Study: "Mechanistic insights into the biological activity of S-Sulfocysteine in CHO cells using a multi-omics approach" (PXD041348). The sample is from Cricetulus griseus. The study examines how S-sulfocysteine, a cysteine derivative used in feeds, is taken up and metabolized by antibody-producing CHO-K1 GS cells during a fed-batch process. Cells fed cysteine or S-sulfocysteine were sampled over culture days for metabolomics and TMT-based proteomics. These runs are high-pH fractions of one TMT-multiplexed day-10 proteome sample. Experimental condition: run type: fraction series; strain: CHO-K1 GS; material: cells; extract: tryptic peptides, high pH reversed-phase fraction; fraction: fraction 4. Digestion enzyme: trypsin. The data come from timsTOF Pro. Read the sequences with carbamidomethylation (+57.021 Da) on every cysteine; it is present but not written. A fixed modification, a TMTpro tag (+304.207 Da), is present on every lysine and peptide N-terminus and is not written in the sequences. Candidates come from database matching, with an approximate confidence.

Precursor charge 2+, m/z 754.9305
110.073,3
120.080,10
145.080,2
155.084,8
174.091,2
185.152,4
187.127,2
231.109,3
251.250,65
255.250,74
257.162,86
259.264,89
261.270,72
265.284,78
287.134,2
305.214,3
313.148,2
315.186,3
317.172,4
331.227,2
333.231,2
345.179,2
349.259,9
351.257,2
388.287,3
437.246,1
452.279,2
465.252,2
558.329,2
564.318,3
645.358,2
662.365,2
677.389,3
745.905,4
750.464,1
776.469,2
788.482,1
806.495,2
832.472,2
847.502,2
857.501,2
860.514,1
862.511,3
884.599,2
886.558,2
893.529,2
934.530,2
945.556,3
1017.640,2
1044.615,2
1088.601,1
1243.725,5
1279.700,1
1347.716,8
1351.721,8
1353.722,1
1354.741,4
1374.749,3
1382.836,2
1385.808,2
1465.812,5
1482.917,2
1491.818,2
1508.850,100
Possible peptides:
1. CVLVASPGFVR	99%
PTMs: only the fixed ones
Elemental formula: C62[13C]7H114N16[15N]2O17S
Theoretical neutral mass: 1507.8506 Da
Error: -2.7 ppm
Backbone bonds with an ion: 7 of 10
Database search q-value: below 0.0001
Matched peaks:
110.073,3 = n/a
120.080,10 = F immonium
145.080,2 = n/a
155.084,8 = n/a
174.091,2 = n/a
185.152,4 = n/a
187.127,2 = n/a
231.109,3 = n/a
251.250,65 = n/a
255.250,74 = n/a
257.162,86 = y2-NH3+
259.264,89 = n/a
261.270,72 = n/a
265.284,78 = n/a
287.134,2 = n/a
305.214,3 = tag ion
313.148,2 = n/a
315.186,3 = n/a
317.172,4 = n/a
331.227,2 = n/a
333.231,2 = n/a
345.179,2 = n/a
349.259,9 = n/a
351.257,2 = n/a
388.287,3 = n/a
437.246,1 = a1+
452.279,2 = n/a
465.252,2 = b1+
558.329,2 = n/a
564.318,3 = b2+
645.358,2 = n/a
662.365,2 = y6+
677.389,3 = b3+
745.905,4 = n/a
750.464,1 = n/a
776.469,2 = b4+
788.482,1 = n/a
806.495,2 = n/a
832.472,2 = y8+
847.502,2 = b5+
857.501,2 = n/a
860.514,1 = n/a
862.511,3 = n/a
884.599,2 = n/a
886.558,2 = n/a
893.529,2 = n/a
934.530,2 = b6+
945.556,3 = y9+
1017.640,2 = n/a
1044.615,2 = y10+
1088.601,1 = b8+
1243.725,5 = n/a
1279.700,1 = n/a
1347.716,8 = n/a
1351.721,8 = n/a
1353.722,1 = n/a
1354.741,4 = n/a
1374.749,3 = n/a
1382.836,2 = n/a
1385.808,2 = n/a
1465.812,5 = n/a
1482.917,2 = n/a
1491.818,2 = n/a
1508.850,100 = n/a